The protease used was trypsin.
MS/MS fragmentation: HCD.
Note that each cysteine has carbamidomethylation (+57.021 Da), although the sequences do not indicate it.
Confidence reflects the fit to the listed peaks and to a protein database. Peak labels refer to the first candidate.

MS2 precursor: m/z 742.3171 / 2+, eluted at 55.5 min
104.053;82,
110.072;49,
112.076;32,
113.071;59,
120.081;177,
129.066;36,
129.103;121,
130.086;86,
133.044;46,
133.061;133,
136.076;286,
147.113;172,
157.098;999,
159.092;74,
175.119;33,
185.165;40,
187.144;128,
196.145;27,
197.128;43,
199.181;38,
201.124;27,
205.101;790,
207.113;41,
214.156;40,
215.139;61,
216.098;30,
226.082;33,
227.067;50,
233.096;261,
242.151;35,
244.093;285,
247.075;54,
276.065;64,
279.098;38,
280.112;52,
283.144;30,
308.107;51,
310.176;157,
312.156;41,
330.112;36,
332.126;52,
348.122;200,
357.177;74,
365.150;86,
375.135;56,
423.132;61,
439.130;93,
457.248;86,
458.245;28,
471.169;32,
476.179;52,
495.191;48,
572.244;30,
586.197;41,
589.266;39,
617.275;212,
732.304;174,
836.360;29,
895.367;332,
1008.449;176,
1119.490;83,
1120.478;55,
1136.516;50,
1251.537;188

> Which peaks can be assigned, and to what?
104.053 immonium M
120.081 immonium F
129.103 y_1-H2O
130.086 y_1-NH3
133.044 immonium C(cam)
136.076 immonium Y
147.113 y_1
205.101 a_2
214.156 int QL-CO
216.098 int DQ-CO
233.096 b_2
242.151 int QL
244.093 int DQ
247.075 int MD
276.065 int DC
279.098 int YD
280.112 int CF-CO
308.107 int CF
310.176 y_2
330.112 b_3-H2O
348.122 b_3
357.177 int DQL
375.135 int MDQ
423.132 int DCF
439.130 int YDC
457.248 y_3
471.169 int CFY
476.179 b_4
572.244 b_5-NH3
586.197 int YDCF
589.266 b_5
617.275 y_4
732.304 y_5
895.367 y_6
1008.449 y_7
1119.490 y_8-NH3
1136.516 y_8
1251.537 y_9

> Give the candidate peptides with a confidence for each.
  TMDQLYDCFYK 99%

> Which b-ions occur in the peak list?
b2, b3, b4 and b5.